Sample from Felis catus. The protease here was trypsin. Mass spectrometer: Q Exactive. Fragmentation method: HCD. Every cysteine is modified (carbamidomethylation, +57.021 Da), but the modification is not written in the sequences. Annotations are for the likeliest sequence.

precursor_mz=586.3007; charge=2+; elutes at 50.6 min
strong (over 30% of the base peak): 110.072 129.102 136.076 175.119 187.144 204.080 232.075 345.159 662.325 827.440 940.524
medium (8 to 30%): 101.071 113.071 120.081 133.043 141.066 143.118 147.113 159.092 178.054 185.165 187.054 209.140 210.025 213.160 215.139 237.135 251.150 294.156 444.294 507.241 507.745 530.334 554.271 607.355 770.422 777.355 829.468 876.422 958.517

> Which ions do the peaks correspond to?
| m/z | ion |
|---|---|
| 175.119 | y(1) +R |
| 444.294 | y(4) +GIV |
| 607.355 | y(5) +Y |
| 770.422 | y(6) +Y |
| 827.440 | y(7) +G |
| 940.524 | y(8) +L |
| 232.075 | b(2) +CA |
| 345.159 | b(3) +L |
| 133.043 | a(1) |
| 204.080 | a(2) |
| 185.165 | internal-IV-CO |
| 213.160 | internal-IV |
| 136.076 | imm(Y) |

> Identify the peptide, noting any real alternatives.
CALGYYGIVR - 0.99

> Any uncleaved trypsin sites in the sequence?
No missed cleavages.

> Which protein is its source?
Laminin subunit alpha 2 (LAMA2, A0ABI7XR20), residues 1560 to 1569.